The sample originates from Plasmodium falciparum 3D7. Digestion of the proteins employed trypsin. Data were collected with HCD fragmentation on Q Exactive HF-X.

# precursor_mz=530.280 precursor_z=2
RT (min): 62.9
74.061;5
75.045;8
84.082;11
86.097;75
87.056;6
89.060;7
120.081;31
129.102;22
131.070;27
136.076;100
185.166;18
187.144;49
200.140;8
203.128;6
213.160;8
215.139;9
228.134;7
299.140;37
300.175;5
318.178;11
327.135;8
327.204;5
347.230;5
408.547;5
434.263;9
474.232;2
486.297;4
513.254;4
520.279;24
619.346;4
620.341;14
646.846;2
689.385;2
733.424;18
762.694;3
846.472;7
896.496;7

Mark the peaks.
imm(K-NH3): 84.082
imm(L/I): 86.097
y1-H2O: 129.102
imm(Y): 136.076
a2: 299.140
b2: 327.135
y3: 347.230
y4: 434.263
y5: 620.341
y6: 733.424
y7: 896.496

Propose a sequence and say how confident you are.
YYLWSSLK [99%]

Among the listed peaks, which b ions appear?
b2.

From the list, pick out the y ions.
y3, y4, y5, y6 and y7.

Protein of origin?
GTP-binding protein, putative (PF3D7_1462300, Q8IKL1), residues 1073 to 1080.

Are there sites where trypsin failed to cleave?
None were missed.